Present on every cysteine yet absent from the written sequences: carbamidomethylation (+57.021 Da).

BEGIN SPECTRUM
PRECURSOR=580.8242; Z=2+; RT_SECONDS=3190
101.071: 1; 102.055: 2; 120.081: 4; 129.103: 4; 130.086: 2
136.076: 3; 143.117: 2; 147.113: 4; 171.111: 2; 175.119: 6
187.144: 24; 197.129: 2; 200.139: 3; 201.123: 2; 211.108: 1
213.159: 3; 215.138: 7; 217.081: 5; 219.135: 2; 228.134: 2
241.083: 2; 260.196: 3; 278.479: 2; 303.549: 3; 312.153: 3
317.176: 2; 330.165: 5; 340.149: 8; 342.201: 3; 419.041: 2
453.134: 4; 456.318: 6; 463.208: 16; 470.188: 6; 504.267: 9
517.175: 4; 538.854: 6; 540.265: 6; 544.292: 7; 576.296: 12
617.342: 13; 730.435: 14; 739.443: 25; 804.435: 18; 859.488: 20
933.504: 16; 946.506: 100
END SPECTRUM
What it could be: {"TLSELIDLEK": "98%"}
Modifications: none
Elemental formula: C51H89N11O19
Calculated mass: 1159.6336 Da
Precursor mass error: +0.2 ppm
Bond coverage: 6 of 9
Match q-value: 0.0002
Protein: DNA-directed RNA polymerase subunit beta N-terminal section (rpoB1, Q8HTL6)
Precursor neutral mass: 1159.634 Da
Peak assignments: 147.11 -> y1, 504.27 -> y4, 617.34 -> y5, 730.44 -> y6, 859.49 -> y7, 946.51 -> y8, 215.14 -> b2, 544.29 -> b5, 129.10 -> y1-H2O, 130.09 -> y1-NH3, 197.13 -> b2-H2O, 187.14 -> a2, 201.12 -> LS internal, 217.08 -> SE internal, 312.15 -> LSE-H2O internal, 330.17 -> LSE internal, 342.20 -> LID internal, 102.06 -> imm. E

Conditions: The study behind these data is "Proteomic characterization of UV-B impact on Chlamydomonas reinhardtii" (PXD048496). Organism(s): Chlamydomonas reinhardtii. Sample details: material: cells, membrane-enriched pellet; treatment: UV-B; time: 16 h; medium: High Salt Medium. The peptides come from proteins digested with trypsin. Measurements were performed with Q Exactive HF as the instrument.